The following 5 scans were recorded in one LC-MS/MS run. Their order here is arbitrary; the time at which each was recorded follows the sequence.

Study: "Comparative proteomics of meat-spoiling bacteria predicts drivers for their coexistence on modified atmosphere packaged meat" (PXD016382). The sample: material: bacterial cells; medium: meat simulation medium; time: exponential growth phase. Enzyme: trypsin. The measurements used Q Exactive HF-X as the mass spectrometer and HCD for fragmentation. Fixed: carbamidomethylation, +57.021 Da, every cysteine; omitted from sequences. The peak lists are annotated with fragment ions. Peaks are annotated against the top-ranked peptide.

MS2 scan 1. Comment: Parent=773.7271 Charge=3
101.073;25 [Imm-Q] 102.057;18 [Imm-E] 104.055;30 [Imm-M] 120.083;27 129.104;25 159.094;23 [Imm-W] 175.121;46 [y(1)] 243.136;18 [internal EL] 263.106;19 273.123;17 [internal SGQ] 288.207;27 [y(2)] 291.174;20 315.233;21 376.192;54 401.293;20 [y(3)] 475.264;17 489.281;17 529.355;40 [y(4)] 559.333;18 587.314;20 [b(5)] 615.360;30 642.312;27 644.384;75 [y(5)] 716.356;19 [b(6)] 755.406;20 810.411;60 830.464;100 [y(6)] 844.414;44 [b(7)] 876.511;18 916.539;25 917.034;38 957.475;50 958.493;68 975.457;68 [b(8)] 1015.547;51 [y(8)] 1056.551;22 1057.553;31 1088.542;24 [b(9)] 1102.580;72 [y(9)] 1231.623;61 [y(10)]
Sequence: SKEELEQMIESGQWDQLLR
Match probability: 0.99
Another precursor seems to contribute: FDIIVFPAPDAPDK, 2+, precursor 772.92. Ions: b(2) 263.106, b(3) 376.192, b(4) 489.281, y(8) 810.411, y(9) 957.475, y(10) 1056.551
RT: 59.8 min

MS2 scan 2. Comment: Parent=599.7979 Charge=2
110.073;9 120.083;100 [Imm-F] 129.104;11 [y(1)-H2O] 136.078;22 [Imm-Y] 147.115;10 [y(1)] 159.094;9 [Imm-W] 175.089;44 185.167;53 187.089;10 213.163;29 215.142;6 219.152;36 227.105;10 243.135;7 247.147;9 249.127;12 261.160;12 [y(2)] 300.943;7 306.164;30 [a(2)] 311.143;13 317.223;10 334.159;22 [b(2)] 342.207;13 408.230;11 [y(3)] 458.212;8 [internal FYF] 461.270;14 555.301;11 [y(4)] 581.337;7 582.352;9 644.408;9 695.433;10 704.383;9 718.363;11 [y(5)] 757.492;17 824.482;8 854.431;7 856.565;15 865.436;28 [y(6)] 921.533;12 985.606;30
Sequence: FWFYFFNK
Match probability: 0.99
Another precursor seems to contribute: VLEVLDLVGLK, 2+, precursor 599.38. Ions: b(2) 213.163, y(3) 317.223, b(3) 342.207, y(6) 644.408, y(7) 757.492, y(8) 856.565, y(9) 985.606
RT: 64.3 min

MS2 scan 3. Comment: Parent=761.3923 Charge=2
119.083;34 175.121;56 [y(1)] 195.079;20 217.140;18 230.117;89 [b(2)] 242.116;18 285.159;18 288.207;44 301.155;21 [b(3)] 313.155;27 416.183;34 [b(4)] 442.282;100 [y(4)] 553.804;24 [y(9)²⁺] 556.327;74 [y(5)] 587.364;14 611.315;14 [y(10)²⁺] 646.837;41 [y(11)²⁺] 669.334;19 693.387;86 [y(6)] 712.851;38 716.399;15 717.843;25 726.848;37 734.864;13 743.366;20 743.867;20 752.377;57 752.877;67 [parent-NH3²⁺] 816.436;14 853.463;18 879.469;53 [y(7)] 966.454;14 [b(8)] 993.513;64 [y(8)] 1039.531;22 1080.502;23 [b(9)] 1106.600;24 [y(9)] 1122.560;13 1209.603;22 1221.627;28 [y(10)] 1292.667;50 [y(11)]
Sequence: TQADLNWHNPAVR
Match probability: 0.99
RT: 39.0 min

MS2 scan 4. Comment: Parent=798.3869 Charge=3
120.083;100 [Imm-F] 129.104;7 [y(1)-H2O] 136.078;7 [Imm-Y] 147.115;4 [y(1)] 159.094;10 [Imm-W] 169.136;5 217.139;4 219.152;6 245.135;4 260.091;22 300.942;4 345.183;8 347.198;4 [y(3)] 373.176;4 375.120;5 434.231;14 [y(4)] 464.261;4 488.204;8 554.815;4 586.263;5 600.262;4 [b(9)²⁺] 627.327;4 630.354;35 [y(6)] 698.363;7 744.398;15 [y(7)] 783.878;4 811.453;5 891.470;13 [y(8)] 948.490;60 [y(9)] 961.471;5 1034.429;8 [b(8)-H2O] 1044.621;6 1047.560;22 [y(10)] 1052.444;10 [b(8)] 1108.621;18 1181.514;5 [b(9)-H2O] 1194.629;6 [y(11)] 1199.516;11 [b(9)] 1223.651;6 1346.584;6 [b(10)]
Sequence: ESWDKYQDFFVGFNPVSAEK
Match probability: 0.99
Another precursor seems to contribute: SGDIDPSLIAYLM(ox)GK, 2+, precursor 798.41. Ions: b(3) 260.091, b(4) 373.176, y(4) 464.261, b(5) 488.204, y(5) 627.327, y(6) 698.363, y(7) 811.453, y(10) 1108.621, y(11) 1223.651
RT: 58.6 min

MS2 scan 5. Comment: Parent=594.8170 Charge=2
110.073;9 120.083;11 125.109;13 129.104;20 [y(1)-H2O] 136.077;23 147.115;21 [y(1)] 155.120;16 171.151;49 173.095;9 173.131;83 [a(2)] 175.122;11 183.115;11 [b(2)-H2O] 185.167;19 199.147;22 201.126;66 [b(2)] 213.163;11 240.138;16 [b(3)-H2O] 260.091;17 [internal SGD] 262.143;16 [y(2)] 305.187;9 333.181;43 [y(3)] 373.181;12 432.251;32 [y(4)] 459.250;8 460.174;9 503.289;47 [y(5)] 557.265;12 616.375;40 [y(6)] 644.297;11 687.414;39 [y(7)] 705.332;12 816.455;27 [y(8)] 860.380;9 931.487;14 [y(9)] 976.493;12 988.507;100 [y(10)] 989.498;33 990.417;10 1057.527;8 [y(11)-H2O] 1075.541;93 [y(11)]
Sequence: LSGDEALAVADK
Match probability: 0.99
RT: 39.9 min